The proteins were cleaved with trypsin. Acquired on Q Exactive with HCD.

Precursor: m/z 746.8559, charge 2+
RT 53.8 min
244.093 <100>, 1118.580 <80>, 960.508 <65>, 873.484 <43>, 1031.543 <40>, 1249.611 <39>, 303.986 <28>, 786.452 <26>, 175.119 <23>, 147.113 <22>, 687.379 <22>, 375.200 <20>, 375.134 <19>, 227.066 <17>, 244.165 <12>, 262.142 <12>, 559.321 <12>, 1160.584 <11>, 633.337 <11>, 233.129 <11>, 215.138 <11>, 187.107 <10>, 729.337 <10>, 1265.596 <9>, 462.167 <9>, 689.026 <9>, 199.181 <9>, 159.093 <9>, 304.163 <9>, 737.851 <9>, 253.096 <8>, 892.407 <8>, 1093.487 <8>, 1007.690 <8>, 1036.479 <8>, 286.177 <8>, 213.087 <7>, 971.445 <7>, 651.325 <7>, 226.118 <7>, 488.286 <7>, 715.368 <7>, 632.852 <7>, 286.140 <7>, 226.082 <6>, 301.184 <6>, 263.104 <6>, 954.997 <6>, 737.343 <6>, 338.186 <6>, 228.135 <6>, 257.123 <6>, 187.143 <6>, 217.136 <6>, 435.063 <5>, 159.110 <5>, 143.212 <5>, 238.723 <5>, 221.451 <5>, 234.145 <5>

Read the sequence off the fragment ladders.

For the precursor at m/z 746.8559 in charge state 2+, the neutral mass is 1491.697 Da.

From a start of water plus a proton (19.018), the y ions read from the C-terminal end:
y1 175.119: +156.101 = R
y2 304.163: +129.044 = E
y3 375.200: +71.037 = A
y4 488.286: +113.086 = L/I
y5 559.321: +71.035 = A
y6 687.379: +128.058 = Q
y7 786.452: +99.073 = V
y8 873.484: +87.032 = S
y9 960.508: +87.024 = S
y10 1031.543: +71.035 = A
y11 1118.580: +87.037 = S
y12 1249.611: +131.031 = M
Step from the last y ion to MH+: 243.09 = a gap, perhaps D + Q, or E + N, or G + W

b fragments, read from the N-terminus, starting with one proton (1.007):
b2 244.093: +243.086 = a gap, perhaps D + Q, or E + N, or G + W
b3 375.134: +131.041 = M
b4 462.167: +87.033 = S

Putting the steps together: {243.086}MSASSVQALAER. This is not a full sequence. Any L could be I.

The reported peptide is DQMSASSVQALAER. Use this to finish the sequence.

243.086 = DQ (calculated 243.086)
Its calculated mass is 1491.699 Da, and the precursor gives 1491.697.

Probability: 99%
Ion assignments: {"175.119": "y1+", "304.163": "y2+", "375.200": "y3+", "488.286": "y4+", "559.321": "y5+", "687.379": "y6+", "786.452": "y7+", "873.484": "y8+", "960.508": "y9+", "1031.543": "y10+", "1118.580": "y11+", "1249.611": "y12+", "244.093": "b2+", "375.134": "b3+", "462.167": "b4+", "226.082": "b2-H2O+", "227.066": "b2-NH3+", "737.851": "p-H2O++", "187.107": "int(SV)", "228.135": "int(VQ)"}